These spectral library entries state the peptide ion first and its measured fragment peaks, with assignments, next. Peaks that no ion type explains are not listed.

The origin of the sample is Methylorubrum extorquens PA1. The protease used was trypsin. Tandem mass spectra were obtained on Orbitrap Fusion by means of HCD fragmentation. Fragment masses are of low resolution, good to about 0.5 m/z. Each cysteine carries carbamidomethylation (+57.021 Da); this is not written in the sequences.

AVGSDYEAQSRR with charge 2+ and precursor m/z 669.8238
[
143.14 = 23.4 (a2)
171.07 = 12.7 (b2)
175.07 = 27.1 (y1)
228.19 = 7.4 (b3)
287.09 = 8.7 (a4)
401.23 = 9.0 (y3-NH3)
430.32 = 13.9 (b5)
455.34 = 100.0 (y7(2+))
575.30 = 6.1 (b6-H2O)
584.80 = 26.2 (y10(2+))
600.32 = 14.3 (y5-NH3)
617.39 = 9.9 (y5)
634.64 = 11.6 (y11(2+))
660.84 = 27.9 (precursor-H2O(2+))
1007.53 = 7.2 (y8-NH3)
1164.66 = 9.9 (b11)
1168.65 = 6.7 (y10)
]
Confidence: almost certain, 99%